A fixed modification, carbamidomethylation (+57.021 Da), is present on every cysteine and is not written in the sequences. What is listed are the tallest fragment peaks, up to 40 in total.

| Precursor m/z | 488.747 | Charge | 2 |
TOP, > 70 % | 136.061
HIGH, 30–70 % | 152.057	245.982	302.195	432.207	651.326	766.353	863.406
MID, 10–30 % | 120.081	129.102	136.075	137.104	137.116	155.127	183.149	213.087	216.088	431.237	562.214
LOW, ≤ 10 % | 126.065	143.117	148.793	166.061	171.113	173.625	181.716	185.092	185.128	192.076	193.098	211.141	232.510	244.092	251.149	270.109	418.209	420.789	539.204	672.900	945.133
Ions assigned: 155.127 = y1; 302.195 = y2; 431.237 = y3; 651.326 = y5; 766.353 = y6; 863.406 = y7; 432.207 = y7²⁺; 211.141 = b2; 137.116 = y1-H2O; 183.149 = a2; 185.092 = PD-CO internal; 213.087 = PD internal; 270.109 = PDG internal; 562.214 = PDGYE internal; 120.081 = Imm-F; 136.075 = Imm-Y
Hits:
- LPDGYEFK(+8) - firm
Modifications: a heavy SILAC label on K8
Calculated monoisotopic mass: 975.4793 Da
Intensity explained: 54%
Bond coverage: 6 of 7
From protein: Galectin-1 (LGALS1, P09382)
Protein positions: 101-108
Order not fixed by the main ion series: G4-Y5

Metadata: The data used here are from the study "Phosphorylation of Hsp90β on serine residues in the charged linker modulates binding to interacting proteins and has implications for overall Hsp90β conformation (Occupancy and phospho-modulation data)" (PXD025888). The sample was taken from Homo sapiens. Mass spectrometer used: Orbitrap Fusion.